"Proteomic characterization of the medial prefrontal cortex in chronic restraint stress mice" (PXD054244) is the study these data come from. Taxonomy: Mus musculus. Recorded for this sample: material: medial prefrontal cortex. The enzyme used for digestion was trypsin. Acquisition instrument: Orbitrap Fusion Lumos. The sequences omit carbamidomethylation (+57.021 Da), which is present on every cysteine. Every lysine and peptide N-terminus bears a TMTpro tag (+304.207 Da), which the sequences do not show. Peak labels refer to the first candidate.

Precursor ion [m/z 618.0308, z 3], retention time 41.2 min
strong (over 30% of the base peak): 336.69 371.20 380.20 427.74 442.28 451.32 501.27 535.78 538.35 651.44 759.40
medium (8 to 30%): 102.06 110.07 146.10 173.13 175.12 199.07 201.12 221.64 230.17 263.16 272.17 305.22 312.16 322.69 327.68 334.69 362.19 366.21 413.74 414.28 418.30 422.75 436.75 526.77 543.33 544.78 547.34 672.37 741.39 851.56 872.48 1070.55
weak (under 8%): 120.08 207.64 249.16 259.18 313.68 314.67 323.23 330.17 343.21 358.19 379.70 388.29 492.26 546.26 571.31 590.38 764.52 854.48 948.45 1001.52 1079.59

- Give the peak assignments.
  451.32 y1, 538.35 y2, 651.44 y3, 764.52 y4, 851.56 y5, 547.34 y7^2+, 442.28 b1, 221.64 b1^2+, 543.33 b2, 272.17 b2^2+, 672.37 b3, 336.69 b3^2+, 759.40 b4, 380.20 b4^2+, 872.48 b5, 436.75 b5^2+, 1001.52 b6, 501.27 b6^2+, 544.78 b7^2+, 263.16 b2-18^2+, 327.68 b3-18^2+, 741.39 b4-18, 371.20 b4-18^2+, 854.48 b5-18, 427.74 b5-18^2+, 492.26 b6-18^2+, 1070.55 b7-18, 535.78 b7-18^2+, 414.28 a1, 173.13 internal SL-28, 201.12 internal SL, 312.16 internal ESL-18, 330.17 internal ESL, 102.06 immonium E, 110.07 immonium H, 305.22 intact tag

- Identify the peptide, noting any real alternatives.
    HTESLESLLSK, 99%

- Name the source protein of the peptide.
  Cytoskeleton-associated protein 4 (Ckap4, Q8BMK4), residues 410 to 420.

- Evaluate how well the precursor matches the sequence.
  The theoretical value, m/z 618.0272, yields a relative error of +5.8 ppm.

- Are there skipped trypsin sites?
  No, none.